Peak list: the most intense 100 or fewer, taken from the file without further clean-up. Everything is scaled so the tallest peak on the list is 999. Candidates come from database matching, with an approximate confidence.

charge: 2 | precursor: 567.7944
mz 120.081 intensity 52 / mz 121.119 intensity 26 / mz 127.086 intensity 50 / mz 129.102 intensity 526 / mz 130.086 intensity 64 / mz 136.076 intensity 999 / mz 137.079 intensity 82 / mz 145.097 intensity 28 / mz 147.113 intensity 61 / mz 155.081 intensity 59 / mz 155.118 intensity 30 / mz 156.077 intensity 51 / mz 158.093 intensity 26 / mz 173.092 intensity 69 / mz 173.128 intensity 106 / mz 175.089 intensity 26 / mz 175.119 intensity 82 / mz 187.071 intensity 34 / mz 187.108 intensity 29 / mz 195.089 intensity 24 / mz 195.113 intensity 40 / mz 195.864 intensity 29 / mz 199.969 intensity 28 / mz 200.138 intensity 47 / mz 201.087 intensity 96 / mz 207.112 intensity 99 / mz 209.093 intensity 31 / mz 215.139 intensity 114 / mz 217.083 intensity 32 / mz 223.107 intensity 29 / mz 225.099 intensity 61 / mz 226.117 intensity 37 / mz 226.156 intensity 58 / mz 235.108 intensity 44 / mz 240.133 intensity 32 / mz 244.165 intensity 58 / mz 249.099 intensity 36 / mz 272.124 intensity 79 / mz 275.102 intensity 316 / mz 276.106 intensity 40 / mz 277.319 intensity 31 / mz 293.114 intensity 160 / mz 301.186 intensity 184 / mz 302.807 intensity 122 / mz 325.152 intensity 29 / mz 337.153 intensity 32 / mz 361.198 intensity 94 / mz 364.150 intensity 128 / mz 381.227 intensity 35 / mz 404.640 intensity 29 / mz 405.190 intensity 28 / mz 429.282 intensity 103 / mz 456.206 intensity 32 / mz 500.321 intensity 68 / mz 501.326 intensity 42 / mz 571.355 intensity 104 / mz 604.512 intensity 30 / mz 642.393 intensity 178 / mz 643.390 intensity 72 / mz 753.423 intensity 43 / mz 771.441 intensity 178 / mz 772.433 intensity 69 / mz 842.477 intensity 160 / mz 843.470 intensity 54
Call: [Acetyl]-SYAEAAAKGPK (almost certain)
Modifications: acetylation on the N-terminus
Formula: C50H79N13O17
Monoisotopic mass: 1133.5717 Da
Explained intensity: 73%
Cleavages seen: 9 of 10
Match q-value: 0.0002
Measured neutral mass: 1133.574 Da
Annotated peaks: 127.086 GP-CO internal, 129.102 y1-H2O, 130.086 y1-NH3, 136.076 imm(Y), 137.079 imm(Y) isotope, 147.113 y1, 155.081 GP internal, 173.092 AE-CO internal, 200.138 AK internal, 201.087 AE internal, 207.112 YA-CO internal, 226.156 y2-H2O, 235.108 YA internal, 244.165 y2, 272.124 AEA internal, 275.102 b2-H2O, 276.106 b2-H2O isotope, 293.114 b2, 301.186 y3, 364.150 b3, 429.282 y4, 500.321 y5, 501.326 y5 isotope, 571.355 y6, 642.393 y7, 643.390 y7 isotope, 753.423 y8-H2O, 771.441 y8, 842.477 y9

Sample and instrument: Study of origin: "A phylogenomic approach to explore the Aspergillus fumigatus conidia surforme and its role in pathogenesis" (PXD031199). Sample conditions: material: conidial surface peptides (trypsin shaving); medium: potato dextrose agar. The peptides come from proteins digested with trypsin. The instrument in this experiment was Q Exactive HF.